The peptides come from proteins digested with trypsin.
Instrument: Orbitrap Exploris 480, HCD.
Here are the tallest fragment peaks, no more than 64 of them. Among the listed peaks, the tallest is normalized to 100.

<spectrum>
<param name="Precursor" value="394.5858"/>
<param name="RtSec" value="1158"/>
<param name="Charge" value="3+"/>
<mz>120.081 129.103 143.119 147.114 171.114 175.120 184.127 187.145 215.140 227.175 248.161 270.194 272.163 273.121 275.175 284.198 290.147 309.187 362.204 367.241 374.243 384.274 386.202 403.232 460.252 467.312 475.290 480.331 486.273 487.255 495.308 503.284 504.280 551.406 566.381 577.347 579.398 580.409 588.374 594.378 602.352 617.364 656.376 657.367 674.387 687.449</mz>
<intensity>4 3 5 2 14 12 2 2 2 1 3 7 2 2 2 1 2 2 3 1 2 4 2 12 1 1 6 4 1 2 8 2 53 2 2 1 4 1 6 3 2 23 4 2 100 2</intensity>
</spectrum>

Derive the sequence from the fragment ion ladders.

Precursor at m/z 394.5858 and 3+, hence neutral mass 1180.736 Da.

y-ion series, C-terminus onward, starting at 19.018 (water plus a proton):
y1 147.114: +128.096 = K
y2 248.161: +101.047 = T
y3 362.204: +114.043 = N
y4 475.290: +113.086 = L/I
y5 588.374: +113.084 = L/I
y6 687.449: +99.075 = V
From the end of the y ladder to the whole peptide (MH+): 494.29 = residues left unassigned

Series: b; read from: N-terminus; start: a proton (1.007):
b2 270.194: +269.187 = possibly L/I + R
b3 367.241: +97.047 = P
b4 495.308: +128.067 = Q
b5 594.378: +99.070 = V

Putting the steps together: [269.187]PQVLLNTK. This is not a full sequence. Each L may be isoleucine.

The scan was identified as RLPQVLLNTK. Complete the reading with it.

RL accounts for the 269.187 gap (calc. 269.185).
Whole peptide: calculated 1180.729 Da, measured 1180.736.

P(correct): 99%
Peak assignments: 129.103 = y1-H2O; 147.114 = y1; 175.120 = b3-H2O(2+); 184.127 = b3(2+); 248.161 = y2; 270.194 = b2; 362.204 = y3; 367.241 = b3; 467.312 = a4; 475.290 = y4; 495.308 = b4; 566.381 = a5; 577.347 = b5-NH3; 588.374 = y5; 594.378 = b5; 687.449 = y6
Further peaks fit a co-eluting peptide: LRPLVVEVGAK, charge 3, m/z 394.25; its peaks: 275.175 = y3; 374.243 = y4; 480.331 = b4; 503.284 = y5; 579.398 = b5; 602.352 = y6